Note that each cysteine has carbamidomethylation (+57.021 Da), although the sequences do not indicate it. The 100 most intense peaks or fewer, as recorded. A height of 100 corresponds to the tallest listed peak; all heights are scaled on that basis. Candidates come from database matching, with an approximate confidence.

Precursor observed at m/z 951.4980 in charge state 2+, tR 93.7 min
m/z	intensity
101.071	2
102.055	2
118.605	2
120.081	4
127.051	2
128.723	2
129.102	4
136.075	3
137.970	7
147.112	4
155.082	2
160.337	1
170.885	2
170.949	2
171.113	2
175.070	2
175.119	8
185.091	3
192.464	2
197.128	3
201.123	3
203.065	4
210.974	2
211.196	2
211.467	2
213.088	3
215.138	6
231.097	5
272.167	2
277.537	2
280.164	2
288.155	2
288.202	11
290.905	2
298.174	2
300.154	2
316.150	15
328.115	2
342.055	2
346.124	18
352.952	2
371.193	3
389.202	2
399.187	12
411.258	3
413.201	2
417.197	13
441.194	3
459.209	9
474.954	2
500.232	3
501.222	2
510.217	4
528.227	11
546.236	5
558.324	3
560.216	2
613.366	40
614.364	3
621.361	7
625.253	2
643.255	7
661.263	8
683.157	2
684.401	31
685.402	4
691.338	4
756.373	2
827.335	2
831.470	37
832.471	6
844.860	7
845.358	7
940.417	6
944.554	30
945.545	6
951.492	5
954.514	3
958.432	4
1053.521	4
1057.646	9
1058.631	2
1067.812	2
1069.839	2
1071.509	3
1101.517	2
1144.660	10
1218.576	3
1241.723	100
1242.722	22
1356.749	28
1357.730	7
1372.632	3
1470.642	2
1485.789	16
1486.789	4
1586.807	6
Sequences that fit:
1. SDLTEDPSLLFAPVELR - 0.99
Modifications: none | Molecular formula: C85H136N20O29 | Bonds covered: 13 of 16 | Observed mass: 1900.981 Da
Peak annotations:
ion	m/z
y1	175.12
y2	288.20
y5	613.37
y6	684.40
y7	831.47
y8	944.55
y9	1057.65
y10	1144.66
y11	1241.72
y11(2+)	621.36
y12	1356.75
y13	1485.79
b2	203.07
b3	316.15
b4	417.20
b5	546.24
b6	661.26
b9	958.43
b10	1071.51
b11	1218.58
b4-18	399.19
b5-18	528.23
b6-18	643.26
b8-18	827.34
b9-18	940.42
a2	175.07
a3	288.16
a4	389.20
prec(2+)	951.49
int PS	185.09
int PV	197.13
int SL	201.12
int DP	213.09
int LT	215.14
int TE	231.10
int PSL-18	280.16
int PSL	298.17
int TED-18	328.12
int TED	346.12
int PSLL	411.26
int DPSL	413.20
int DLTE	459.21
int PSLLF	558.32
E immonium	102.06
F immonium	120.08
y5+i	614.36
y6+i	685.40
y7+i	832.47
y11+i	1242.72
y13+i	1486.79

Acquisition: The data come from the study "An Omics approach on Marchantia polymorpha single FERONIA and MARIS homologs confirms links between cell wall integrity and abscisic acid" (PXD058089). Taxonomy: Marchantia polymorpha. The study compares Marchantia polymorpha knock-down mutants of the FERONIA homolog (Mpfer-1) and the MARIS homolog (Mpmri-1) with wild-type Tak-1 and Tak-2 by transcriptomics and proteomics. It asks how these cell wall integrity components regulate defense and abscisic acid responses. Protease: trypsin. Fragmentation: HCD; instrument: Q Exactive Plus.